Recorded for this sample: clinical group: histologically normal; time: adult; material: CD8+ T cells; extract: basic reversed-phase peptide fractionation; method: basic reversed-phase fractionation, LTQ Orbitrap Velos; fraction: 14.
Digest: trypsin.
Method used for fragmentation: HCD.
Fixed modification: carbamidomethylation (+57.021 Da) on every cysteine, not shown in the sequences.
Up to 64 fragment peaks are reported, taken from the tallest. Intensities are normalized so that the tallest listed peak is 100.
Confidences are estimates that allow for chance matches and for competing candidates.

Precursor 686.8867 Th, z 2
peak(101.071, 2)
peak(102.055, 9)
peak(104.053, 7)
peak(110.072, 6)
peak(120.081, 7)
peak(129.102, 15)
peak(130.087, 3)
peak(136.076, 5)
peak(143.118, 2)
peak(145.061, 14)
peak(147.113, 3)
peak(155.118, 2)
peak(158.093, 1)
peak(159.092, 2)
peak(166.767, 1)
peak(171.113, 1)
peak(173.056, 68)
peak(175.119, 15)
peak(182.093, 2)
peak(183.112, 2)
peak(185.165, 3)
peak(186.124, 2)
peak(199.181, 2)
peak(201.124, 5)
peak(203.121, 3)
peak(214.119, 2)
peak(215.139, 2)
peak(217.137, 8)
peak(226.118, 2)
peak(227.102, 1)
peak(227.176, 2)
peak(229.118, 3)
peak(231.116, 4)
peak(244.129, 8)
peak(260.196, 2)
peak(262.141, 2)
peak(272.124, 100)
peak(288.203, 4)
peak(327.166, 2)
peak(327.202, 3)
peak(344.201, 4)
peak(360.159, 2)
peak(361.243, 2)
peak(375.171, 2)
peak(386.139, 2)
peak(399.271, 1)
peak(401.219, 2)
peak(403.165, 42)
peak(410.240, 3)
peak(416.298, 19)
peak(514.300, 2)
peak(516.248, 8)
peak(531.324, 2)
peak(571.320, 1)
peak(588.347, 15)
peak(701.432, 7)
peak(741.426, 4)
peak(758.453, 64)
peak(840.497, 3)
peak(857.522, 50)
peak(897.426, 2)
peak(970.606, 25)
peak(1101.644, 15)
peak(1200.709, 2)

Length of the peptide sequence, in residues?
Number of residues: 12.

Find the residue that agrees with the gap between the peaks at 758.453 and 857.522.
Subtraction gives 99.069, which matches the residue mass of valine (V) (99.068).

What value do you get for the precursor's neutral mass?
Using (m/z − 1.00728) × 2, the mass is 1371.759 Da.

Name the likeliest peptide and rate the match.
#1 [Carbamyl]-EVMLVGIGDKIR, 99%

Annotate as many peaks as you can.
* 102.055 = imm E
* 104.053 = imm M
* 143.118 = int(GI-CO)
* 145.061 = a1
* 158.093 = y1-NH3
* 171.113 = int(GI)
* 173.056 = b1
* 175.119 = y1
* 203.121 = int(VM-CO)
* 231.116 = int(VM)
* 244.129 = a2
* 272.124 = b2
* 288.203 = y2
* 327.202 = int(VGIG)
* 344.201 = int(VML)
* 375.171 = a3
* 399.271 = y3-NH3
* 401.219 = int(MLVG)
* 403.165 = b3
* 416.298 = y3
* 514.300 = y4-NH3
* 516.248 = b4
* 531.324 = y4
* 571.320 = y5-NH3
* 588.347 = y5
* 701.432 = y6
* 741.426 = y7-NH3
* 758.453 = y7
* 840.497 = y8-NH3
* 857.522 = y8
* 970.606 = y9
* 1101.644 = y10
* 1200.709 = y11